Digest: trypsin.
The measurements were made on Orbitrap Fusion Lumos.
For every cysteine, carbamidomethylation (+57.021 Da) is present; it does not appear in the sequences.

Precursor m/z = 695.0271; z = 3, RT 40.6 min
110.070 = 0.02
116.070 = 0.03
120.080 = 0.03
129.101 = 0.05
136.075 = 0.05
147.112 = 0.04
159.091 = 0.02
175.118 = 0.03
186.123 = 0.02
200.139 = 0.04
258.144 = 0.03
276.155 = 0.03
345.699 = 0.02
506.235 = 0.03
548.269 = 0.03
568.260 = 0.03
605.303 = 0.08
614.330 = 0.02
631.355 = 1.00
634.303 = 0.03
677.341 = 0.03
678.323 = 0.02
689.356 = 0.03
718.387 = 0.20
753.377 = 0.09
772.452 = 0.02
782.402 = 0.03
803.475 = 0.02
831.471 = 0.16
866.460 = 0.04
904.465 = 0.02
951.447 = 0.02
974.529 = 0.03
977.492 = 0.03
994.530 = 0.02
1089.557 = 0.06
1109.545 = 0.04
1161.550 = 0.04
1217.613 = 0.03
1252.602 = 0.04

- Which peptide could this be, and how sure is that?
  1. YRADVLIE(me)DQLGKYEEK (90%)

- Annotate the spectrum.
  129.101  y1-H2O
136.075  Imm-Y
147.112  y1
186.123  GK internal
258.144  y2-H2O
276.155  y2
506.235  b4
568.260  y4
605.303  b5
689.356  prec-NH3+++
718.387  b6
753.377  y6
803.475  a7
831.471  b7
866.460  y7
904.465  b15++
974.529  b8
977.492  y8-NH3
1089.557  b9
1109.545  y9
1217.613  b10
1252.602  y10

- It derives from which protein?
  Glycine--tRNA ligase (glyQS, A0A2G8IB27), residues 99 to 115.

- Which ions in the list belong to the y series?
  y1, y2, y4, y6, y7, y9 and y10.

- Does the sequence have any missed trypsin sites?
  Yes, 2; the enzyme did not cut after R2 and K13.